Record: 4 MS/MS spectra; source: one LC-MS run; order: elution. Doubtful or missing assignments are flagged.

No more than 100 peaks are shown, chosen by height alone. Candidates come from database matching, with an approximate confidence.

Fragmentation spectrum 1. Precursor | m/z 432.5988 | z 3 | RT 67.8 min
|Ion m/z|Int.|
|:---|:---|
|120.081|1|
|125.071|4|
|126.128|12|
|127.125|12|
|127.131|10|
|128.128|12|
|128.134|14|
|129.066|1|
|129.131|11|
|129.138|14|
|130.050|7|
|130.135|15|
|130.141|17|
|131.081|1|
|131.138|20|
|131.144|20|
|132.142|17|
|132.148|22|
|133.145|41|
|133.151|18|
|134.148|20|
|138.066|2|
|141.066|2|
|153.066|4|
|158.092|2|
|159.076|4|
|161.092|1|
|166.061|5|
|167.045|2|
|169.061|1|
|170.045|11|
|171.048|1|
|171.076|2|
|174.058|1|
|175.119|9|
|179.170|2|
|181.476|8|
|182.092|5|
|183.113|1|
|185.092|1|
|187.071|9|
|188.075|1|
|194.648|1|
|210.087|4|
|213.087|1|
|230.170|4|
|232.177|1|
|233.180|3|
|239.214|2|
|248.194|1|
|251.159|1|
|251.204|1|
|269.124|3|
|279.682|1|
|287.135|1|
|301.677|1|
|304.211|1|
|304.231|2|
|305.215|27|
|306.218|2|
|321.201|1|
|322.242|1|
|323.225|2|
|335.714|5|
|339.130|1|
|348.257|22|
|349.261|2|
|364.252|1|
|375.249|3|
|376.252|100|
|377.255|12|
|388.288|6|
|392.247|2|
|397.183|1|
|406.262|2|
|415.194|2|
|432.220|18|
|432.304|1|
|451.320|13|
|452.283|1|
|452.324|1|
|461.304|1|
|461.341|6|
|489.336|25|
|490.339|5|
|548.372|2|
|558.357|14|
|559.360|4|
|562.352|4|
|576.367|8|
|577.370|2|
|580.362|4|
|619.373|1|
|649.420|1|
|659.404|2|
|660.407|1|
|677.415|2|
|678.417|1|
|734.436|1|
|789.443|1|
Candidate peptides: no peptide assigned
Neutral mass: 1294.775 Da

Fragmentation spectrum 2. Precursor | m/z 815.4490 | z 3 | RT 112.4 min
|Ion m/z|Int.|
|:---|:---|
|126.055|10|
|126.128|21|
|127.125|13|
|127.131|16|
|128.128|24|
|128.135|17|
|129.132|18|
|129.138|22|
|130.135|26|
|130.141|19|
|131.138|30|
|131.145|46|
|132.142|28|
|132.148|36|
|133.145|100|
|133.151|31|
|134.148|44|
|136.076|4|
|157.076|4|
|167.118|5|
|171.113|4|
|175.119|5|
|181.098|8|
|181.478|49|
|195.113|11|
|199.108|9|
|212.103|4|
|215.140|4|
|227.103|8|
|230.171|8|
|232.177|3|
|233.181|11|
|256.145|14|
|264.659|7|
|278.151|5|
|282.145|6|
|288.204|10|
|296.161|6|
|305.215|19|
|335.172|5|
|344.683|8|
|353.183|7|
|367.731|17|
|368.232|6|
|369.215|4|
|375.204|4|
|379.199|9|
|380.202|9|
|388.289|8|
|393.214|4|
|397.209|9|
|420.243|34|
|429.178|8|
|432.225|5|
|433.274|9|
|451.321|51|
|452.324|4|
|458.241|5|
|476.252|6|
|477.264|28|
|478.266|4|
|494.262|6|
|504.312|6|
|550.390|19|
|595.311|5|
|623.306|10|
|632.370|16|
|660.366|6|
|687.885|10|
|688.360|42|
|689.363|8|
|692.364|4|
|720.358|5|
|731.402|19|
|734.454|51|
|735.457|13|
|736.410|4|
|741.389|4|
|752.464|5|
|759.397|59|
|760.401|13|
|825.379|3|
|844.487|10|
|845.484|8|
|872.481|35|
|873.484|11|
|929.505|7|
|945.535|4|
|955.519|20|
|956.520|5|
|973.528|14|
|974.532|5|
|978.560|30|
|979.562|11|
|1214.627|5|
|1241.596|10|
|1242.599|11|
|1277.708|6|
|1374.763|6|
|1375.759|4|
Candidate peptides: {"[TMTpro]-DGPNALTPPPTTPEW[Oxidation]VK[TMTpro]": 0.90}
Mods: a TMTpro tag on the N-terminus, oxidation on W15 and a TMTpro tag on K17
Neutral mass: 2443.325 Da
Order not fixed by the main ion series: P3-N4, P10-T12, P13-E14
Assigned peaks:
126.13	reporter
127.13	reporter
127.13	reporter
128.13	reporter
128.14	reporter
129.13	reporter
129.14	reporter
130.14	reporter
130.14	reporter
131.14	reporter
131.15	reporter
132.14	reporter
132.15	reporter
133.15	reporter
133.15	reporter
134.15	reporter
167.12	int(PP-CO)
171.11	int(TP-CO)
181.10	int(TP-H2O)
195.11	int(PP)
199.11	int(TP)
212.10	int(PN)
215.14	int(LT)
227.10	int(PE)
278.15	int(TPP-H2O)
296.16	int(TPP)
305.22	intact tag
393.21	int(TPPP)
397.21	int(PPTT)
420.24	b(1)
429.18	int(PEW[Oxidation])
451.32	y(1)
452.32	y(1) 13C
477.26	b(2)
478.27	b(2) 13C
494.26	int(PPPTT)
550.39	y(2)
623.31	int(PPTTPE)
660.37	a(4)
687.89	y(9) 2+
688.36	b(4)
689.36	b(4) 13C
731.40	a(5)
734.45	y(3)-H2O
735.46	y(3)-H2O 13C
736.41	y(10) 2+
741.39	b(5)-H2O
752.46	y(3)
759.40	b(5)
760.40	b(5) 13C
844.49	a(6)
845.48	a(6) 13C
872.48	b(6)
873.48	b(6) 13C
945.54	a(7)
955.52	b(7)-H2O
956.52	b(7)-H2O 13C
973.53	b(7)
974.53	b(7) 13C
978.56	y(5)
979.56	y(5) 13C
1277.71	y(8)
1374.76	y(9)
1375.76	y(9) 13C

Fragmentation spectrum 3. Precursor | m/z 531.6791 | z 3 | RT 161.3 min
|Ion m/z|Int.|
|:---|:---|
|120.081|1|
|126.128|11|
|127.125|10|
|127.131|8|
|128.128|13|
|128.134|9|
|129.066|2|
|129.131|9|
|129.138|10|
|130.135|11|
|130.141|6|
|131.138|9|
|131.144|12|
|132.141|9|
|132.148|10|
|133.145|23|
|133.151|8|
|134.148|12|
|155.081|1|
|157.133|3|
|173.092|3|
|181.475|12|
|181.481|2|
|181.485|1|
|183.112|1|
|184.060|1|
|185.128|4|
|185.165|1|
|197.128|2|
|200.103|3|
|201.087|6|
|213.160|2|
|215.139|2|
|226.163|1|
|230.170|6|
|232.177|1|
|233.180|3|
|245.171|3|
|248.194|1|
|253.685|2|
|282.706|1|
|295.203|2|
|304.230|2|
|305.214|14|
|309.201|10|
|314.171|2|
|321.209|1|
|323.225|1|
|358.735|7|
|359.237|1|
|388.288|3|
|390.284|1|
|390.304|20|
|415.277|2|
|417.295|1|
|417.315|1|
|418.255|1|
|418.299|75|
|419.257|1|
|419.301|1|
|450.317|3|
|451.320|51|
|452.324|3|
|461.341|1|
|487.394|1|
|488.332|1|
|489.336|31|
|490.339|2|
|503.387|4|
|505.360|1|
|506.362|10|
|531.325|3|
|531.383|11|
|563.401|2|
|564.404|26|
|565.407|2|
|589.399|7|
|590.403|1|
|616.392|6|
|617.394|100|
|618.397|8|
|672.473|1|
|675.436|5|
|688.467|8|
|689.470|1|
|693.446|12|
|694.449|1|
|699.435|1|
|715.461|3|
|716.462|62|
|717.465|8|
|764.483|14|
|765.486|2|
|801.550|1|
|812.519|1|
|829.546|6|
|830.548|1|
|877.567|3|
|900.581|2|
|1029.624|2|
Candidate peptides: {"[TMTpro]-IAQVLAELK[TMTpro]": 0.99}
Mods: a TMTpro tag on the N-terminus and a TMTpro tag on K9
Neutral mass: 1592.015 Da
Order not fixed by the main ion series: none
Assigned peaks:
126.13	reporter
127.13	reporter
127.13	reporter
128.13	reporter
128.13	reporter
129.13	reporter
129.14	reporter
130.14	reporter
130.14	reporter
131.14	reporter
131.14	reporter
132.14	reporter
132.15	reporter
133.15	reporter
133.15	reporter
134.15	reporter
157.13	int(LA-CO)
173.09	int(AE-CO)
185.13	int(LA)
185.17	int(VL-CO)
200.10	int(AQ)
201.09	int(AE)
213.16	int(VL)
226.16	y(1) 2+
282.71	y(2) 2+
305.21	intact tag
314.17	int(LAE)
390.30	a(1)
418.30	b(1)
419.30	b(1) 13C
451.32	y(1)
452.32	y(1) 13C
461.34	a(2)
489.34	b(2)
490.34	b(2) 13C
564.40	y(2)
565.41	y(2) 13C
589.40	a(3)
590.40	a(3) 13C
617.39	b(3)
618.40	b(3) 13C
675.44	y(3)-H2O
688.47	a(4)
689.47	a(4) 13C
693.45	y(3)
694.45	y(3) 13C
699.44	b(4)-NH3
716.46	b(4)
717.47	b(4) 13C
764.48	y(4)
765.49	y(4) 13C
801.55	a(5)
812.52	b(5)-NH3
829.55	b(5)
830.55	b(5) 13C
877.57	y(5)
900.58	b(6)
1029.62	b(7)

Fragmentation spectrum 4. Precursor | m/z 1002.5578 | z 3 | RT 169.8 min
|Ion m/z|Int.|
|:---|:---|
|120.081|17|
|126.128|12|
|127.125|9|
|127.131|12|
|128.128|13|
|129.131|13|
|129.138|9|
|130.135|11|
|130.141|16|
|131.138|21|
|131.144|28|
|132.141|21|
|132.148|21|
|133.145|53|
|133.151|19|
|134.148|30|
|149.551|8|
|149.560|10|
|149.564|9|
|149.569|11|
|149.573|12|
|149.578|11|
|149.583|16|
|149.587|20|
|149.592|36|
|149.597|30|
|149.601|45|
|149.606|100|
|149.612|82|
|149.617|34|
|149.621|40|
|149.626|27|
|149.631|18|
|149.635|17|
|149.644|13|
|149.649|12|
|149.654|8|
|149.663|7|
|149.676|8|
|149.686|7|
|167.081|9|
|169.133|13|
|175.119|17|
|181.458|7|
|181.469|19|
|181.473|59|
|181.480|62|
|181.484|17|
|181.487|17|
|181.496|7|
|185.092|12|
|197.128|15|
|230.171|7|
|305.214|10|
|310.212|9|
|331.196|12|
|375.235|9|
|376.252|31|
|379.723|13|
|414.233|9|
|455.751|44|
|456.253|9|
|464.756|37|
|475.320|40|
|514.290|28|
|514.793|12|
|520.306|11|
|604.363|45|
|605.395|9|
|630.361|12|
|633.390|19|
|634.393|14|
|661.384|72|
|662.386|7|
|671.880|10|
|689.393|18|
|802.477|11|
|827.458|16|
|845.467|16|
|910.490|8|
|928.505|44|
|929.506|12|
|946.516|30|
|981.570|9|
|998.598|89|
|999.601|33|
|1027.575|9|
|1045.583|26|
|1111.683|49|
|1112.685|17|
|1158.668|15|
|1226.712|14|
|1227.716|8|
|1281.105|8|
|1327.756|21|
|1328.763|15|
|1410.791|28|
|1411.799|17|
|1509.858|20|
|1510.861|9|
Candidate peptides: {"[TMTpro]-AVEGPSTVLTTAVM[Oxidation]TDLPVISNILSR isolated at M+1": 0.99}
Mods: a TMTpro tag on the N-terminus and oxidation on M14
Neutral mass: 3004.652 Da (M+1 peak)
Order not fixed by the main ion series: P5-S6, T10-M14, P18-V19, S21-I23, L24-S25
Assigned peaks:
126.13	reporter
127.13	reporter
127.13	reporter
128.13	reporter
129.13	reporter
129.14	reporter
130.14	reporter
130.14	reporter
131.14	reporter
131.14	reporter
132.14	reporter
132.15	reporter
133.15	reporter
133.15	reporter
134.15	reporter
175.12	y(1)
305.21	intact tag
310.21	int(LPV)
375.24	y(3)
376.25	b(1)
414.23	int(VISN)
475.32	b(2)
604.36	b(3)
633.39	a(4)
634.39	a(4) 13C
661.38	b(4)
662.39	b(4) 13C
689.39	y(6)
802.48	y(7)
827.46	b(6)-H2O
845.47	b(6)
928.51	b(7)-H2O
929.51	b(7)-H2O 13C
946.52	b(7)
981.57	y(9)-NH3
998.60	y(9)
999.60	y(9) 13C
1027.58	b(8)-H2O
1045.58	b(8)
1111.68	y(10)
1112.69	y(10) 13C
1158.67	b(9)
1226.71	y(11)
1227.72	y(11) 13C
1327.76	y(12)
1328.76	y(12) 13C
1410.79	y(13)-CH4SO
1411.80	y(13)-CH4SO 13C
1509.86	y(14)-CH4SO
1510.86	y(14)-CH4SO 13C

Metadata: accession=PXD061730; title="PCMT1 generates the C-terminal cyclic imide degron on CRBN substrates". Organisms in this study: Homo sapiens and Mus musculus. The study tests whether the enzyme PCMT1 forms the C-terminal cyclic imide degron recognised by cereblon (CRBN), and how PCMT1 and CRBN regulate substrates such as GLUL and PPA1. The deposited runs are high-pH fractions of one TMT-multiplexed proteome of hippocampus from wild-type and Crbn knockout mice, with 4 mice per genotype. The peptides come from proteins digested with trypsin. Spectra from Orbitrap Eclipse, fragmentation method HCD.